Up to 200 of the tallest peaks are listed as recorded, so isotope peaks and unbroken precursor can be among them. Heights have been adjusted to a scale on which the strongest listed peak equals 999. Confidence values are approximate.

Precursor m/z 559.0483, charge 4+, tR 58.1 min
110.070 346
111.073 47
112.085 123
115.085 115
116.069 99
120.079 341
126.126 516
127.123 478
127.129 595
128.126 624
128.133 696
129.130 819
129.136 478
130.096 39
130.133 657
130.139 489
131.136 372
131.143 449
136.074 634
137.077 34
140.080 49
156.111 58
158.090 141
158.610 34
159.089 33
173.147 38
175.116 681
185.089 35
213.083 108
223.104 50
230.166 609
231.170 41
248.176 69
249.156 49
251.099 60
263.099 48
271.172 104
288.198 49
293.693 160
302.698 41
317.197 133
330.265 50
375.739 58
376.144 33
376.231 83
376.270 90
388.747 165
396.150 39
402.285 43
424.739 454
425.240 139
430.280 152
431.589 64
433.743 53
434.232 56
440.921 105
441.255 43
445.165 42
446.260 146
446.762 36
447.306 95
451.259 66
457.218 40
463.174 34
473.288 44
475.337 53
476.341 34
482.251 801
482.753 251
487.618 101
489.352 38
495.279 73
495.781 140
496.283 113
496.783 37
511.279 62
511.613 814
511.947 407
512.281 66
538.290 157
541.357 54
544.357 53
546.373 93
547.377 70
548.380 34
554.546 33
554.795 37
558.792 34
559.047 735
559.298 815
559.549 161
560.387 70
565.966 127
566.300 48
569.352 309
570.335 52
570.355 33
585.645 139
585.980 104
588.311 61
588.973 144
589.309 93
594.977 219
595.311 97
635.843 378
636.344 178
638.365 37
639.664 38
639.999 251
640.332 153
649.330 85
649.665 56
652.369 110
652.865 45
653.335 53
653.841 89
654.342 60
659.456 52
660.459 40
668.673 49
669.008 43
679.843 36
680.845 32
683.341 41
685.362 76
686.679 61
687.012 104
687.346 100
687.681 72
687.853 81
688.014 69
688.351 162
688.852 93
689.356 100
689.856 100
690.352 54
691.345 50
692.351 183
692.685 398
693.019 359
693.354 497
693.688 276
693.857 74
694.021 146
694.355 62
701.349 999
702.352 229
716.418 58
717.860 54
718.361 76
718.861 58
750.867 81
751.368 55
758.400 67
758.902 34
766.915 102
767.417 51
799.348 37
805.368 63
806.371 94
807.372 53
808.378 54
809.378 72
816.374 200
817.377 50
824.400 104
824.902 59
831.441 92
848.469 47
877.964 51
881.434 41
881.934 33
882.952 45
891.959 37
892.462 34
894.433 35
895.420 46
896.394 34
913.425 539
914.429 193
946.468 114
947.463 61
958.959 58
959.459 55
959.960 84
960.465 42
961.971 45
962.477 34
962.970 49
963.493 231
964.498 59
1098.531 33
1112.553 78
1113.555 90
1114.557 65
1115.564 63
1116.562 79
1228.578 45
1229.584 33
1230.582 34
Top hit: [TMT6plex]-SLRFDDK[TMT6plex]PDYSYLR
Assignment confidence: 99%
Elemental formula: C96[13C]8H159N23[15N]2O29
Calculated mass: 2232.1945 Da
Explained intensity: 69%
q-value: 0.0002
Measured neutral mass: 2232.164 Da
Interpreted peaks:
175.116	y1
288.198	y2
451.259	y3
538.290	y4
701.349	y5
816.374	y6
913.425	y7
457.218	y7^2+
635.843	y8^2+
750.867	y10^2+
824.400	y11^2+
639.664	y13^3+
317.197	b1
430.280	b2
293.693	b3^2+
848.469	b5
424.739	b5^2+
963.493	b6
482.251	b6^2+
440.921	b7^3+
766.915	b9^2+
511.613	b9^3+
565.966	b10^3+
891.959	b11^2+
594.977	b11^3+
649.330	b12^3+
158.090	y1-NH3
271.172	y2-NH3
434.232	y3-NH3
683.341	y5-H2O
799.348	y6-NH3
895.420	y7-H2O
896.394	y7-NH3
569.352	b3-NH3
716.418	b4-NH3
831.441	b5-NH3
946.468	b6-NH3
652.369	b7-NH3^2+
758.400	b9-NH3^2+
882.952	b11-H2O^2+
402.285	a2
554.546	p-H2O^4+
554.795	p-NH3^4+
559.047	p^4+
185.089	internal-PD-CO
213.083	internal-PD
223.104	internal-YS-CO
251.099	internal-YS
263.099	internal-FD
376.144	internal-PDY
463.174	internal-PDYS
473.288	internal-DK[TMT6plex]
570.335	internal-DK[TMT6plex]P
588.311	internal-DDK[TMT6plex]
685.362	internal-DDK[TMT6plex]P
112.085	immonium R-NH3
120.079	immonium F
136.074	immonium Y
230.166	tag ion
126.126	tag reporter
127.123	tag reporter
127.129	tag reporter
128.126	tag reporter
128.133	tag reporter
129.130	tag reporter
129.136	tag reporter
130.133	tag reporter
130.139	tag reporter
131.136	tag reporter
131.143	tag reporter
137.077	immonium Y iso1
231.170	tag ion iso1
425.240	b5^2+ iso1
441.255	b7^3+ iso1
482.753	b6^2+ iso1
511.947	b9^3+ iso1
512.281	b9^3+ iso2
559.298	p^4+ iso1
559.549	p^4+ iso2
566.300	b10^3+ iso1
570.355	b3-NH3 iso1
595.311	b11^3+ iso1
636.344	y8^2+ iso1
649.665	b12^3+ iso1
652.865	b7-NH3^2+ iso1
702.352	y5 iso1
751.368	y10^2+ iso1
758.902	b9-NH3^2+ iso1
767.417	b9^2+ iso1
817.377	y6 iso1
824.902	y11^2+ iso1
892.462	b11^2+ iso1
914.429	y7 iso1
964.498	b6 iso1

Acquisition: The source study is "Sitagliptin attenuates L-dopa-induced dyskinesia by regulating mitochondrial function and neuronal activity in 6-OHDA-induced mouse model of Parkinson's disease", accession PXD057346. The sample originates from Mus musculus. Striatal proteins digested on S-Trap with trypsin/LysC, TMT 11-plex labelled, pooled, high-pH reversed-phase fractionated into 24 fractions; nanoLC on C18 with Orbitrap Exploris 240 plus FAIMS Pro (CV -45/-60), HCD MS/MS. Experimental condition: run type: fraction series; material: striatum; mixed conditions: vehicle + L-dopa and sitagliptin + L-dopa; fraction: fraction 11. The protein sample was treated with trypsin for digestion. Measured on Orbitrap Exploris 240 (HCD).